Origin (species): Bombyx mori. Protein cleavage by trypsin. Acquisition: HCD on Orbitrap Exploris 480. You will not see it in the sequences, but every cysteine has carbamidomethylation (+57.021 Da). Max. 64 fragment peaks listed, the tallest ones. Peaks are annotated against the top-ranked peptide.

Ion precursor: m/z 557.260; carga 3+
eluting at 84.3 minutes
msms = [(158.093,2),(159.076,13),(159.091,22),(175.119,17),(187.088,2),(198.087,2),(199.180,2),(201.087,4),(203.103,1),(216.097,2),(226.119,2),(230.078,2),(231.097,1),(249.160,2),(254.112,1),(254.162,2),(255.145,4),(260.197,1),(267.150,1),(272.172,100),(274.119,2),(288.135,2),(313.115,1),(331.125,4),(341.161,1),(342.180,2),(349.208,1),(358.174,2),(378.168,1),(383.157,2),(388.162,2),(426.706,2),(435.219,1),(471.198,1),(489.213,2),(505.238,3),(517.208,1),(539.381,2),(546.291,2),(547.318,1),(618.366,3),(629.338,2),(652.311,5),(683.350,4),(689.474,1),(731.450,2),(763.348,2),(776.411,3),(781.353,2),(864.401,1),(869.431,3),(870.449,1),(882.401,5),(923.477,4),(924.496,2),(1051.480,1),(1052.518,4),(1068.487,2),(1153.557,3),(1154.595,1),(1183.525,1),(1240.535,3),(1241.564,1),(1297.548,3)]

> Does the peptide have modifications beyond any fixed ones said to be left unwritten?
No, nothing to report.

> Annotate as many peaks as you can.
ion	m/z
y1 +R	175.12
y2 +P	272.17
y5 +NKD	629.34
y6 +F	776.41
y7 +F	923.48
y8 +E	1052.52
y9 +T	1153.56
b2 +TG	159.08
b3 +G	216.10
b4 +D	331.13
b5 +W	517.21
y1-NH3	158.09
y2-H2O	254.16
y2-NH3	255.15
b3-H2O	198.09
b4-H2O	313.12
a5	489.21
int(TE-CO)	203.10
int(GGD)	230.08
int(TE)	231.10
int(WT)	288.14
int(NKD)	358.17
int(TEF)	378.17
int(FNKD)	505.24
imm W	159.09

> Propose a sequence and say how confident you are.
TGGDWTEFFNKDPR, probability 0.99

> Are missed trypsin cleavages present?
Count: 1. Location: after K11.

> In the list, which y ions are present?
y1, y2, y5, y6, y7, y8 and y9.

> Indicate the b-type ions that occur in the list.
b2, b3, b4 and b5.

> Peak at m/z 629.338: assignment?
The ion y5 accounts for m/z 629.338: the last 5 residues (NKDPR), charge 1+.